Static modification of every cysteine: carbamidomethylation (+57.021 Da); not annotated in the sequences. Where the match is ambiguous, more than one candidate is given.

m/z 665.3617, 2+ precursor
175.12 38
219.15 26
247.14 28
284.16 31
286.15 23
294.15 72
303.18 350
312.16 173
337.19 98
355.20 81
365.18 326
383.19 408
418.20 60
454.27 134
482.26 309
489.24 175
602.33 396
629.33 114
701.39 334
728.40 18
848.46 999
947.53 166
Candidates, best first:
- [-17.0265]-QLSAVFVLADQR - near certain
Modifications: cyclisation to pyroglutamate on the N-terminus | Chemical formula: C60H96N16O18 | Calculated monoisotopic mass: 1328.7089 Da | Error: -0.0 ppm | Cleavages seen: 9 of 11 | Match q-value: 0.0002 | Organism: Trichoplusia ni | Residues the ladder does not order: Q1-S3
Marked peaks: y1 = 175.12; internal VF-CO = 219.15; internal VF = 247.14; a3 = 284.16; y2-NH3 = 286.15; b3-H2O = 294.15; y2 = 303.18; b3 = 312.16; a4 = 355.20; b4-H2O = 365.18; b4 = 383.19; y3 = 418.20; a5 = 454.27; b5 = 482.26; y4 = 489.24; y5 = 602.33; b6 = 629.33; y6 = 701.39; b7 = 728.40; y7 = 848.46; y8 = 947.53

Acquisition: The study's record names Spodoptera frugiperda and Trichoplusia ni. Sample details: strain: High Five; material: cells; extract: tryptic peptides, high pH reversed-phase prefractionated; method: MaxQuant Andromeda peak list, HCD FTMS. Proteolysis was carried out with trypsin. Fragment peaks have been charge-reduced to 1+ wherever their charge could be determined.